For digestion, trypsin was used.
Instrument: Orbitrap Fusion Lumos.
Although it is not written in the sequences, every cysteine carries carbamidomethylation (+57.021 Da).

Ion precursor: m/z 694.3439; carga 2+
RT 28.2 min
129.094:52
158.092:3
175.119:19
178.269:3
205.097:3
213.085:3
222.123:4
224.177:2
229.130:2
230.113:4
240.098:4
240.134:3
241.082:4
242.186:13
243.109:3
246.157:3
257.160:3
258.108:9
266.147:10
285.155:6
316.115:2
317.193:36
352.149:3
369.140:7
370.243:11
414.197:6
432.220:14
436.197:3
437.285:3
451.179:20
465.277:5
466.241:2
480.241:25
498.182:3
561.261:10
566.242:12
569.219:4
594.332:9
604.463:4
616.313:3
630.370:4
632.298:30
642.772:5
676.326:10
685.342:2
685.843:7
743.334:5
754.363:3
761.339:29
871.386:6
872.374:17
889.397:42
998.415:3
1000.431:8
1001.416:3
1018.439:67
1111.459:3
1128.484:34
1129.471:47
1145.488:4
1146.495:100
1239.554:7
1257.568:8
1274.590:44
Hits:
1. IKQEQEAEDAAR (99%)
Modified residues: none
Chemical formula: C56H94N18O23
Calculated mass: 1386.6739 Da
Precursor mass error: -0.5 ppm
Matched intensity: 71%
Backbone bonds with an ion: 11 of 11
Protein: CASC1 C-terminal domain-containing protein (g.5123, A0A1B6FPG4)
Position in protein: 243-254
Peak identities: 158.092 y1-17 | 175.119 y1 | 224.177 b2-18 | 229.130 y2-17 | 230.113 int(QE-28) | 240.098 int(QE-18) | 242.186 b2 | 246.157 y2 | 257.160 int(KQ) | 258.108 int(QE) | 316.115 int(AED) | 317.193 y3 | 370.243 b3 | 432.220 y4 | 436.197 y8-18^2 | 561.261 y5 | 632.298 y6 | 685.342 prec-18^2 | 743.334 y7-18 | 761.339 y7 | 871.386 y8-18 | 872.374 y8-17 | 889.397 y8 | 1000.431 y9-18 | 1001.416 y9-17 | 1018.439 y9 | 1128.484 y10-18 | 1129.471 y10-17 | 1146.495 y10 | 1257.568 y11-17 | 1274.590 y11